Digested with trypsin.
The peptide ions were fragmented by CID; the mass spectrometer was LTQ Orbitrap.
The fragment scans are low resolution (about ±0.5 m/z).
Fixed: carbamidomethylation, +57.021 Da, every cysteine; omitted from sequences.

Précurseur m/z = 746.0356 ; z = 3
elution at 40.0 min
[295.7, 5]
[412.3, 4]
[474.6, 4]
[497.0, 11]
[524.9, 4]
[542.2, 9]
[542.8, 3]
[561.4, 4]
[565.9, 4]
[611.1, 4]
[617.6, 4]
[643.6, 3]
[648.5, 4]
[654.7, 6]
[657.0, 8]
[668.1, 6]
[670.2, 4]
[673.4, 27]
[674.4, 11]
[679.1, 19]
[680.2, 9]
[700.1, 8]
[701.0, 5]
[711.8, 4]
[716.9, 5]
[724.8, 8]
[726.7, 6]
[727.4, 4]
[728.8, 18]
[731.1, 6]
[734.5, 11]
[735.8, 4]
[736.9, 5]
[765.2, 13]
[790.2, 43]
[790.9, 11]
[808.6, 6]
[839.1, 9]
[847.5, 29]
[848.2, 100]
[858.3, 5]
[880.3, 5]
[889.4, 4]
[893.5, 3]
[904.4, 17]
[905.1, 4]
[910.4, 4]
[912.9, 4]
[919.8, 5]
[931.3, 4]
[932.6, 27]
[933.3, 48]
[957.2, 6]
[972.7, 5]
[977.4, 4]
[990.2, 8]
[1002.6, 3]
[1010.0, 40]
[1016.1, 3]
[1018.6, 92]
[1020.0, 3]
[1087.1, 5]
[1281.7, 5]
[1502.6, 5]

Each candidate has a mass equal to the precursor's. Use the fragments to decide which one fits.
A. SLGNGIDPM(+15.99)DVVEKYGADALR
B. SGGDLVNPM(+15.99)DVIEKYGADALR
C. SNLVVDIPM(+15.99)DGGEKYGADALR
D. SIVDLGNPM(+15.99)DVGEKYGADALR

Candidate A. The number of matched b and y ions is 15 for A, 7 for B, 4 for C and 4 for D.

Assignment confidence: 99%
Labelled peaks: b6 (542.2), y10++ (561.4), y19-H2O+++ (673.4), y7 (765.2), y14++ (790.2), y15-H2O++ (839.1), y15++ (848.2), y8 (893.5), y16++ (904.4), y17++ (933.3), y18++ (990.2), b10 (1016.1), y19++ (1018.6)